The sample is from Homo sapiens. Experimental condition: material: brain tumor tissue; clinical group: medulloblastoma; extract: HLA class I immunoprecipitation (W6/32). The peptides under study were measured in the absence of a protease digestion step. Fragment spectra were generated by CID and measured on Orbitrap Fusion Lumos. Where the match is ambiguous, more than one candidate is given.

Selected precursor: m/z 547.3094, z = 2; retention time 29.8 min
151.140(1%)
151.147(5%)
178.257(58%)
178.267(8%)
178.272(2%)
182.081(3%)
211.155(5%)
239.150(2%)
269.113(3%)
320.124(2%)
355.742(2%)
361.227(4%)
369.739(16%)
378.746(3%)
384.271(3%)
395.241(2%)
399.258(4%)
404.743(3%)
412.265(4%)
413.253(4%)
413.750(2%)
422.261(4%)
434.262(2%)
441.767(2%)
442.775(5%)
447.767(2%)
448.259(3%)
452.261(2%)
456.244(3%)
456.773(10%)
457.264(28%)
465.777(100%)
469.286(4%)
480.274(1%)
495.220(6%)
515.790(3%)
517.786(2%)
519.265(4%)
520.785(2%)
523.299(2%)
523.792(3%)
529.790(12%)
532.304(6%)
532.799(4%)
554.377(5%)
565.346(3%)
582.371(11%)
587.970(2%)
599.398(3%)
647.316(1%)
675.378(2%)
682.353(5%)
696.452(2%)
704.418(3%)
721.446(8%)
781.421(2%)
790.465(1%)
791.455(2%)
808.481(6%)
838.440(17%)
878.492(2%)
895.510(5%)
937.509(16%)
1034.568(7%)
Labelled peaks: 838.440 y8, 937.509 y9, 369.739 b7++, 582.371 b6, 456.773 b9++, 721.446 b7-NH3, 808.481 b8-NH3, 495.220 y4-NH3, 895.510 b9-NH3, 682.353 y6, 554.377 a6, 469.286 b5, 412.265 b4, 413.253 b8++, 361.227 b7-NH3++, 182.081 y1, 448.259 b9-NH3++, 404.743 b8-NH3++, 565.346 b6-NH3, 384.271 a4, 269.113 y2, 452.261 b5-NH3, 447.767 b9-H2O++, 395.241 b4-NH3, 239.150 b2-NH3, 781.421 y7
Peptide: RVGVGIRSSY
Assignment confidence: 0.99
Mods: none
Monoisotopic mass: 1092.6040 Da
Error: +0.2 ppm
Intensity explained: 33%
Order not fixed by the main ion series: none